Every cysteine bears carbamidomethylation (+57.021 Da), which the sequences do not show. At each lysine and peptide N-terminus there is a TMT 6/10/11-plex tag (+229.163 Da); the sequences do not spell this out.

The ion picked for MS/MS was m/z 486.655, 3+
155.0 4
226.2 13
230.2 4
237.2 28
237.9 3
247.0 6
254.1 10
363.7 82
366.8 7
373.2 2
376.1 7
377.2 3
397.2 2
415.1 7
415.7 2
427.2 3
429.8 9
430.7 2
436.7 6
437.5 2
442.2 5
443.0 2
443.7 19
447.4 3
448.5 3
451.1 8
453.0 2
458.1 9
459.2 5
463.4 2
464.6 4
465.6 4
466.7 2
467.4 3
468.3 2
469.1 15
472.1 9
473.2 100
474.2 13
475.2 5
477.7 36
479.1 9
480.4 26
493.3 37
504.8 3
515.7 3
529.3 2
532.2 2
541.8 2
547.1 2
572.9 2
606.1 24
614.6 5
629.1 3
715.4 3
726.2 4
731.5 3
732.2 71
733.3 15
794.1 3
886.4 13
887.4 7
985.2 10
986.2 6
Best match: LYIIPGVPK 99%
Chemical formula: C66[13C]8H122N12[15N]2O15 | Calculated monoisotopic mass: 1456.9423 Da | Matched intensity: 57% | Backbone bonds with an ion: 5 of 8 | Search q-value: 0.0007 | Source protein: m7GpppN-mRNA hydrolase (Dcp2, Q9CYC6) | Organism: Mus musculus
Ion assignments:
  376.1 y1
  473.2 y2
  237.2 y2^2
  629.1 y4
  726.2 y5
  363.7 y5^2
  732.2 b4
  415.1 b5^2
  886.4 b6
  443.7 b6^2
  493.3 b7^2
  541.8 b8^2
  474.2 y2 iso1
  733.3 b4 iso1
  887.4 b6 iso1

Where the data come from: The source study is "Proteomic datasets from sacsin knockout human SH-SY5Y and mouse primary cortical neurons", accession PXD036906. organism=Mus musculus. Digest: trypsin. The method of fragmentation was CID. The fragment scans are low resolution (about ±0.5 m/z).